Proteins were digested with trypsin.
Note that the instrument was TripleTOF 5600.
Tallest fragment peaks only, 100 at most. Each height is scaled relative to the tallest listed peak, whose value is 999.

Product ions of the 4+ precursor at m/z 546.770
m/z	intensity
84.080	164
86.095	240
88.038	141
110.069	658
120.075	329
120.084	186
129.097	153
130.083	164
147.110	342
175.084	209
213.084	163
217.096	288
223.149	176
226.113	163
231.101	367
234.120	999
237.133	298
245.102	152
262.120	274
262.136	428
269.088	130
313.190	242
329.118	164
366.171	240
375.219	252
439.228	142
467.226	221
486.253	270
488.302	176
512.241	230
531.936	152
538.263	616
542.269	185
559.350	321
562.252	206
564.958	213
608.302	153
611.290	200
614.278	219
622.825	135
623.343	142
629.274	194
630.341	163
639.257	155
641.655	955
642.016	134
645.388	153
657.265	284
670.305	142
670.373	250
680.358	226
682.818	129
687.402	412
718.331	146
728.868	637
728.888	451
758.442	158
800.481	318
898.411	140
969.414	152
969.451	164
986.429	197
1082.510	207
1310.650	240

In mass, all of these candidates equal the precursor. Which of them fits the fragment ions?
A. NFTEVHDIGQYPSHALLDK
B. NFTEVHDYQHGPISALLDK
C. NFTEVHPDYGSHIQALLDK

C, sequence NFTEVHPDYGSHIQALLDK. b and y ion matches: 10 for A, 10 for B and 15 for C.

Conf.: firm
Peak identities: {"immonium K-NH3": 84.080, "immonium L/I": 86.095, "immonium D": 88.038, "immonium H": 110.069, "internal PD": 213.084, "a2": 234.120, "internal VH": 237.133, "b2": 262.120, "y2": 262.136, "y8+++": 313.190, "y3": 375.219, "internal TEVH": 467.226, "y13+++": 486.253, "y4": 488.302, "y14+++": 531.936, "p-H2O++++": 542.269, "y5": 559.350, "y15+++": 564.958, "y11++": 622.825, "b17+++": 641.655, "y6-NH3": 670.373, "y12++": 680.358, "y6": 687.402, "y13++": 728.868, "y7": 800.481}